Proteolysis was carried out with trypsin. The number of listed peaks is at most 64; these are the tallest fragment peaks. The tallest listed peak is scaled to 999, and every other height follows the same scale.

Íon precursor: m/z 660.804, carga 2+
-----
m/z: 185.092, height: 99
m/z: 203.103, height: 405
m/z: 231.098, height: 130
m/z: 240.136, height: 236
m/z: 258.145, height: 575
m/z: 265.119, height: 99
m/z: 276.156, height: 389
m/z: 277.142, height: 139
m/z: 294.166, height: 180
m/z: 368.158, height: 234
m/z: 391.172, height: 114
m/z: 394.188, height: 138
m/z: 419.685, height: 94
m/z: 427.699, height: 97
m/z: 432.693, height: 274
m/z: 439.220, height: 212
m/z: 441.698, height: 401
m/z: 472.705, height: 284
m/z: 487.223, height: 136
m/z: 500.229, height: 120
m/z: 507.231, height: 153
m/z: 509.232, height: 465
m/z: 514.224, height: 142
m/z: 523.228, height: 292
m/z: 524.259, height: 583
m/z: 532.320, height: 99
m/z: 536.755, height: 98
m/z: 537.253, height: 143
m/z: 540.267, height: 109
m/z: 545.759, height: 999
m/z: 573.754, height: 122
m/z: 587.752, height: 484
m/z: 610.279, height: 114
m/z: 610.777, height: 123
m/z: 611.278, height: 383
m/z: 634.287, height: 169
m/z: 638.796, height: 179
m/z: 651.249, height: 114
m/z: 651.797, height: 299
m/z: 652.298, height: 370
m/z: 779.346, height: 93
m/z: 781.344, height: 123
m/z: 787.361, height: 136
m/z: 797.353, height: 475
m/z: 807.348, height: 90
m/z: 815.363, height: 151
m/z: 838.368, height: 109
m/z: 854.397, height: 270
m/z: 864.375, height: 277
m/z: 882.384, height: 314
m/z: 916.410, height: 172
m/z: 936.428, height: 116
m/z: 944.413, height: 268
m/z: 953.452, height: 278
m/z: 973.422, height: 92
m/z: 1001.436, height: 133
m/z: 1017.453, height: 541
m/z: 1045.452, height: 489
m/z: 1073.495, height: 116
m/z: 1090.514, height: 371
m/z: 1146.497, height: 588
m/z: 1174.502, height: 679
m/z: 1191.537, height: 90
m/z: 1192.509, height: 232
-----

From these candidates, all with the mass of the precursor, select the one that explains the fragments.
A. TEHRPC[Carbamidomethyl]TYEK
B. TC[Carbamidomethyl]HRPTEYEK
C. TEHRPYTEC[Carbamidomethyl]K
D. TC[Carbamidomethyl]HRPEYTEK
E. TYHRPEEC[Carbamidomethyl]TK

Selected: A, TEHRPC[Carbamidomethyl]TYEK.

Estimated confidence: near certain, 99%
Fragment ions:
| m/z | ion |
|---|---|
| 203.103 | a2+ |
| 231.098 | b2+ |
| 258.145 | y2-H2O+ |
| 265.119 | internal TY |
| 276.156 | y2+ |
| 294.166 | internal HR |
| 368.158 | b3+ |
| 391.172 | b6++ |
| 432.693 | b7-H2O++ |
| 439.220 | y3+ |
| 441.698 | b7++ |
| 507.231 | b4-NH3+ |
| 514.224 | b8-H2O++ |
| 523.228 | b8++ |
| 524.259 | b4+ |
| 536.755 | y8-H2O++ |
| 537.253 | y8-NH3++ |
| 540.267 | y4+ |
| 545.759 | y8++ |
| 587.752 | b9++ |
| 610.279 | y9++ |
| 610.777 | y9++ isotope |
| 651.249 | internal PC[Carbamidomethyl]TYE |
| 651.797 | prec-H2O++ |
| 652.298 | prec-NH3++ |
| 779.346 | y6-H2O+ |
| 781.344 | b6+ |
| 797.353 | y6+ |
| 854.397 | a7+ |
| 864.375 | b7-H2O+ |
| 882.384 | b7+ |
| 936.428 | y7-NH3+ |
| 953.452 | y7+ |
| 1017.453 | a8+ |
| 1045.452 | b8+ |
| 1073.495 | y8-NH3+ |
| 1090.514 | y8+ |
| 1146.497 | a9+ |
| 1174.502 | b9+ |